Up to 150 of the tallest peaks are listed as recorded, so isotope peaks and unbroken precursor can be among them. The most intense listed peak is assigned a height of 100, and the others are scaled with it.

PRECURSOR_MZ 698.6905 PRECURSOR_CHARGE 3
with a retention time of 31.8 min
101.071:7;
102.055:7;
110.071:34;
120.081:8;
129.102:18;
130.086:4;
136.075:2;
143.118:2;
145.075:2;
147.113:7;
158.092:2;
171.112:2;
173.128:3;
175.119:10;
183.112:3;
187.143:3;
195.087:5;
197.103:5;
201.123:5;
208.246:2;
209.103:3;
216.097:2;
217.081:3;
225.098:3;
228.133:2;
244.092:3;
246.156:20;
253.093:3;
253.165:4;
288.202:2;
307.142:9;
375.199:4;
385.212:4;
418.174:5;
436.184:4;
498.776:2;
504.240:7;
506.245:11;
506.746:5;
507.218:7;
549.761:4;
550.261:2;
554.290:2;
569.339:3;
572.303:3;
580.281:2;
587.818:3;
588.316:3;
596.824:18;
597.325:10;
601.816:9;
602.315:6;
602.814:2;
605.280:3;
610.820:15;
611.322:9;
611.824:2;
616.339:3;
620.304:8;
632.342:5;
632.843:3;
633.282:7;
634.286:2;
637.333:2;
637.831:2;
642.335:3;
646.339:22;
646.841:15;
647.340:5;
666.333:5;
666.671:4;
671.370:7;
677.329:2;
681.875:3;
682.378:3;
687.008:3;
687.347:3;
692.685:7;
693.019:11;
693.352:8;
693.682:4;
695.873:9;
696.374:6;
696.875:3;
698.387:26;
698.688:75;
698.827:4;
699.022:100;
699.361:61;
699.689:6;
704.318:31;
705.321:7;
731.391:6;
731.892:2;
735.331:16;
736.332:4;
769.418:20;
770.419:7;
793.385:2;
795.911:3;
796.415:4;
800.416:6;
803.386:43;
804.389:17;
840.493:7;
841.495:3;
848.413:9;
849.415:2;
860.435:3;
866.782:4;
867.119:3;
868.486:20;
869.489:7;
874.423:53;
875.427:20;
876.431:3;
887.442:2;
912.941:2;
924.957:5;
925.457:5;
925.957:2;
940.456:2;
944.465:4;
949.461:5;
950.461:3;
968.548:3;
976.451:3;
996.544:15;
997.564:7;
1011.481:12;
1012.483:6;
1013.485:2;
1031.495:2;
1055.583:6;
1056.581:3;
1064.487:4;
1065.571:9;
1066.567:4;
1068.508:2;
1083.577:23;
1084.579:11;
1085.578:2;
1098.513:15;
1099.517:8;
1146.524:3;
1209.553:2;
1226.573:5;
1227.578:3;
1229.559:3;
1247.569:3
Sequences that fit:
  LRGIEQ[+0.9840]AVQSHAVAEEEAR (prob. 0.95)
PTMs: deamidation on Q6 | Calculated monoisotopic mass: 2093.0501 Da | Matched intensity: 75% | Bonds covered: 14 of 18 | From protein: MICOS complex subunit MIC60 (IMMT, Q16891) | Location: 546-564 | Protein's organism: Homo sapiens | Order not shown by the fragments: L1-R2, G3-E5, Q6-A7
Identified fragments: imm(Q) (101.071), imm(E) (102.055), imm(H) (110.071), int. GI-CO (143.118), y1-NH3 (158.092), int. GI (171.112), y1 (175.119), int. SH-CO (197.103), int. HA (209.103), int. QS (216.097), int. SH (225.098), int. VQ (228.133), y2 (246.156), b2-NH3 (253.165), y3 (375.199), b7++ (385.212), b9++ (498.776), y4 (504.240), y9++ (506.245), y9++ 13C (506.746), y10++ (549.761), y10++ 13C (550.261), b5 (569.339), b11-H2O++ (601.816), b11-H2O++ 13C (602.315), b11-H2O++ 13C2 (602.814), y11-NH3++ (605.280), b11++ (610.820), b11++ 13C (611.322), b11++ 13C2 (611.824), y5 (633.282), y5 13C (634.286), b12-H2O++ (637.333), b12-H2O++ 13C (637.831), b12++ (646.339), b12++ 13C (646.841), b12++ 13C2 (647.340), parent-H2O+++ (692.685), parent-NH3+++ (693.019), parent-NH3+++ 13C (693.352), parent-NH3+++ 13C2 (693.682), b13++ (695.873), b13++ 13C (696.374), b13++ 13C2 (696.875), parent+++ (698.688), parent+++ 13C (699.022), parent+++ 13C2 (699.361), y6 (704.318), y6 13C (705.321), b14++ (731.391), b14++ 13C (731.892), b7 (769.418), b7 13C (770.419), b15++ (795.911), b15++ 13C (796.415), y7 (803.386), y7 13C (804.389), a8 (840.493), a8 13C (841.495), b16++ (860.435), b8 (868.486), b8 13C (869.489), y8 (874.423), y8 13C (875.427), y8 13C2 (876.431), y17++ (912.941), b17++ (924.957), b17++ 13C (925.457), b17++ 13C2 (925.957), a9 (968.548), b9 (996.544), y9 (1011.481), y9 13C (1012.483), y9 13C2 (1013.485), a10 (1055.583), a10 13C (1056.581), b10-H2O (1065.571), b10-H2O 13C (1066.567), b10 (1083.577), b10 13C (1084.579), b10 13C2 (1085.578), y10 (1098.513), y10 13C (1099.517), y11-NH3 (1209.553), y11 (1226.573), y11 13C (1227.578)

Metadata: Sample organism: Homo sapiens. Digest: trypsin. Instrument used: Q Exactive. Fragmentation used: HCD.